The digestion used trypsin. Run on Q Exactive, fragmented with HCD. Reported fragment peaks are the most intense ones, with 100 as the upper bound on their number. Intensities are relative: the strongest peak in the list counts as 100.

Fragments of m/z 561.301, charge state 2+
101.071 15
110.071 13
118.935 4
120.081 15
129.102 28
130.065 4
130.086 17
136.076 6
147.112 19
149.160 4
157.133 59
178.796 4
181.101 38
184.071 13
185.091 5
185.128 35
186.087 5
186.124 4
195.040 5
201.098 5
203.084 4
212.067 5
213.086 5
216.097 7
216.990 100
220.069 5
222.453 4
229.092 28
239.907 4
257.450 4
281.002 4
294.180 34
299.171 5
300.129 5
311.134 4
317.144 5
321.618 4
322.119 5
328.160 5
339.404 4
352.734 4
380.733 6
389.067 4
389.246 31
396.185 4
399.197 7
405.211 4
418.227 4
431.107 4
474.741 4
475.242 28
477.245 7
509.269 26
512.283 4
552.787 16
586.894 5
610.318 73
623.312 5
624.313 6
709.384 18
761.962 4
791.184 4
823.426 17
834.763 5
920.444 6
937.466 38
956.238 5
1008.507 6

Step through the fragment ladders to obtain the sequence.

The uncharged mass of the precursor at m/z 561.301 (2+) is 1120.587 Da.

y ions read from the C-terminal end; the starting point is water plus a proton (19.018):
y1 147.112: +128.094 = K
y2 294.180: +147.068 = F
y4 509.269: +215.089 = perhaps N + T, or Q + S (order unknown)
y5 610.318: +101.049 = T
y6 709.384: +99.066 = V
y7 823.426: +114.042 = N
y8 937.466: +114.040 = N
y9 1008.507: +71.041 = A
Step from the final y ion to the whole peptide (MH+): 113.09 = L/I

Series: b; read from: N-terminus; start: a proton (1.007):
b2 185.128: +184.121 = perhaps A + L/I (order unknown)
b3 299.171: +114.043 = N
b5 512.283: +213.112 = perhaps G + R, or N + V (order unknown)

That gives LANNVT[215.089]FK; these steps do not settle the rest. Each L may be isoleucine.

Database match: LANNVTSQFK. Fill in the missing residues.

Gap 215.089 -> SQ (215.091)
The whole peptide comes to 1120.588 Da, against 1120.587 measured.

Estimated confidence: confident
Fragment annotation: y5 = 610.318; a2 = 157.133; y8 = 937.466; b2 = 185.128; y2 = 294.180; int. NN = 229.092; y1-H2O = 129.102; y4 = 509.269; y1 = 147.112; y6 = 709.384; y7 = 823.426; y1-NH3 = 130.086; prec-NH3++ = 552.787; immonium F = 120.081; immonium Q = 101.071; int. ANNV = 399.197; int. SQ = 216.097; y8-NH3 = 920.444; y9 = 1008.507; int. AN = 186.087; int. NN-CO = 201.098; b3 = 299.171; int. NNV = 328.160; int. ANN = 300.129; int. TSQ = 317.144; y3-NH3 = 405.211; b5 = 512.283; b4-NH3 = 396.185